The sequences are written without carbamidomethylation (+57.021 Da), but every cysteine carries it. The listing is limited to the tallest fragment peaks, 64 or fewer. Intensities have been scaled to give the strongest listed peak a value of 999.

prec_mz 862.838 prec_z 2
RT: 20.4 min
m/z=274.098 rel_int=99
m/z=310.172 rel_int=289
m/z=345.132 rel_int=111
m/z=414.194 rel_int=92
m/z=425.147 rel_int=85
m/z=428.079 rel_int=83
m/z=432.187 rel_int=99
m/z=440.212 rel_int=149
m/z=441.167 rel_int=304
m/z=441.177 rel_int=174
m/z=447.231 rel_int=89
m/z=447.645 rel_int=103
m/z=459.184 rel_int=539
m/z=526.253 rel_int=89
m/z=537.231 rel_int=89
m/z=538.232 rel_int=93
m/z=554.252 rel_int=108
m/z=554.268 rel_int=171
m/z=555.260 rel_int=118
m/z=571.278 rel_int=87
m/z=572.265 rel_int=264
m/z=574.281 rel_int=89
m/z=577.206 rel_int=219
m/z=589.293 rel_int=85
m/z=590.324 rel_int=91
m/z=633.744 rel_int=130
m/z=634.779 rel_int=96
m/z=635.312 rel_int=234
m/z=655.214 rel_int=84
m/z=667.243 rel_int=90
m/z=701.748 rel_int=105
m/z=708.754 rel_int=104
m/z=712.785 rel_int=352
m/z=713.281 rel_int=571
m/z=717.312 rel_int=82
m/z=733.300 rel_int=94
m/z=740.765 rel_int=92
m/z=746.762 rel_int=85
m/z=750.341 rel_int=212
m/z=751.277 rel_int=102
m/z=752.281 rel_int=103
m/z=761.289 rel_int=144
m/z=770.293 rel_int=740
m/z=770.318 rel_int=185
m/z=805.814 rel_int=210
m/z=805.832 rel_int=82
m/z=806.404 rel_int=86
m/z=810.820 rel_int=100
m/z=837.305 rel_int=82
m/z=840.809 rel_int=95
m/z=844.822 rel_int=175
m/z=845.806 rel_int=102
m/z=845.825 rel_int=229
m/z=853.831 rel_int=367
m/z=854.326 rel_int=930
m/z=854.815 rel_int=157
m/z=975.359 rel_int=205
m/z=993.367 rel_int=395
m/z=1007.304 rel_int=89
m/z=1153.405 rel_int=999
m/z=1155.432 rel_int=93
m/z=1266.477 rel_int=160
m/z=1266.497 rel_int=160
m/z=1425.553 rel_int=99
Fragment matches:
- 310.172: y2+ +YK
- 447.231: y3+ +H
- 635.312: y5+ +ST
- 750.341: y6+ +D
- 993.367: y7+ +Y(+79.97)
- 1153.405: y8+ +C
- 577.206: y8++
- 1266.477: y9+ +I
- 633.744: y9++
- 712.785: y11++ +GT
- 770.293: y12++ +D
- 805.814: y13++ +A
- 459.184: b5+
- 572.265: b6+ +I
- 975.359: y7-H2O+
- 761.289: y12-H2O++
- 441.177: b5-H2O+
- 554.252: b6-H2O+
- 853.831: prec-H2O++
- 854.326: prec-NH3++
- 432.187: int. GTIC
- 713.281: y11++ 13C
Suggested sequence: NADGTICY(+79.97)DSTHYK
Match probability: 99%
Mods: phosphorylation on Y8
Share of listed intensity explained: 61%
Protein: Aldo-keto reductase family 1 member A1 (AKR1A1, P14550)
Protein positions: 128-141
Taxon: Homo sapiens
Precursor neutral mass: 1723.661 Da

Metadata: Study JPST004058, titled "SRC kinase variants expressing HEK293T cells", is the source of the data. The sample is from Homo sapiens. Experimental condition: strain: HEK293T; material: cell lysate; extract: TiO2 phosphopeptide enrichment. The protein sample was treated with trypsin for digestion.